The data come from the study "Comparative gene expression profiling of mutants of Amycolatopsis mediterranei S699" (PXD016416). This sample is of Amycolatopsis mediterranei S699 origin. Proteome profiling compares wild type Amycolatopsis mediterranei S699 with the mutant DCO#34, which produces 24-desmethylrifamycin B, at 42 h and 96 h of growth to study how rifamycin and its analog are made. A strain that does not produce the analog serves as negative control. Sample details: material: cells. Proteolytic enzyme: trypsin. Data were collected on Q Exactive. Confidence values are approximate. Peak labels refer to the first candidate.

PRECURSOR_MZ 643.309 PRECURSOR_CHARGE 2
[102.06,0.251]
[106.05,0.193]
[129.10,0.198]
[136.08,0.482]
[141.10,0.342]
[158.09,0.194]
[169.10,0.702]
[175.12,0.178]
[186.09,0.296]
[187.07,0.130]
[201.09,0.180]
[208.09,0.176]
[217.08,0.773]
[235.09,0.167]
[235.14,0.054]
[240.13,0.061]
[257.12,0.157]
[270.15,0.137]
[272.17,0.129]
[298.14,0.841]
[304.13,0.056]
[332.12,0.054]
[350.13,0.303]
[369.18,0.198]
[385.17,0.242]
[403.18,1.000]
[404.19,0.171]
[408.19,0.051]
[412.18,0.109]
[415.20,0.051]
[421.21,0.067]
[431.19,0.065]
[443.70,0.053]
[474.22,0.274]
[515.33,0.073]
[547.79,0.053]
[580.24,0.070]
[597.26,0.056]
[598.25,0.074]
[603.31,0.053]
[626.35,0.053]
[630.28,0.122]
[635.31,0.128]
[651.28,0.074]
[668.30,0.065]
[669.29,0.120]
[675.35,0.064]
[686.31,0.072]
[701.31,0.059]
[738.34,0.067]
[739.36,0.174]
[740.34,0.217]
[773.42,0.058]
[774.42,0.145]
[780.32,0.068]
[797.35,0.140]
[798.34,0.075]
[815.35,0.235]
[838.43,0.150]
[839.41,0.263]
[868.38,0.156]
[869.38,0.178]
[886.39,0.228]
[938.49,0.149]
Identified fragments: 102.06 -> a1, 129.10 -> y1-H2O, 136.08 -> immonium Y, 187.07 -> b2, 332.12 -> b3-H2O, 350.13 -> b3, 408.19 -> y3, 431.19 -> b4-H2O, 635.31 -> b6, 738.34 -> y6
Leading candidate: EGYVVSDKM(+15.99)NK
ID confidence: fairly confident, 90%
Monoisotopic mass: 1284.6020 Da | Intensity explained: 15% | Backbone bonds with an ion: 5 of 10 | Protein match: Small ribosomal subunit protein uS17 (rpsQ, A0A9R0U646) | Protein positions: 18-28 | Observed mass: 1284.603 Da | Stretches of unproven order: E1-G2, D7-K8, M9-K11